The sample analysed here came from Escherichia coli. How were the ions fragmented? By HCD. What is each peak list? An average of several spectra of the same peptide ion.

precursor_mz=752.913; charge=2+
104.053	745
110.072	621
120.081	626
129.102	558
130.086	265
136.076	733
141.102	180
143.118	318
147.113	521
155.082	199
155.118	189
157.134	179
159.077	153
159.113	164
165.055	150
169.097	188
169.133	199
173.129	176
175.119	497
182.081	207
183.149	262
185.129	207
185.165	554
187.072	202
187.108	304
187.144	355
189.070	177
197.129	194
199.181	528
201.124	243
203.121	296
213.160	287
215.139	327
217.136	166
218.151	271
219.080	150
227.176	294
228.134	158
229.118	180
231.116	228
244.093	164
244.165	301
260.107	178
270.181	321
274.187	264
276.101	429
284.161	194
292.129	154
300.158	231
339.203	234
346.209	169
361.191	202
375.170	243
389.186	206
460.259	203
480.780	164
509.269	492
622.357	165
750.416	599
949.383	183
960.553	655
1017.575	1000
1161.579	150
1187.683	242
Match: VSMGLGPIGAIYQAK - 0.99
PTMs: none | Calculated mass: 1503.8119 Da | Backbone bonds with an ion: 11 of 14 | Protein's organism: Escherichia coli | Stretches of unproven order: V1-S2, P7-I8, G9-A10
Peak identities: Imm-M 104.053 | y1-H2O 129.102 | y1-NH3 130.086 | Imm-Y 136.076 | y1 147.113 | a2 159.113 | b2-H2O 169.097 | b2 187.108 | y2-NH3 201.124 | y2 218.151 | internal GLG 228.134 | internal SMG 276.101 | internal PIGA 339.203 | y3 346.209 | b4 375.170 | internal SMGL 389.186 | y9++ 480.780 | y4 509.269 | y5 622.357 | y7 750.416 | y9 960.553 | y10 1017.575 | y12 1187.683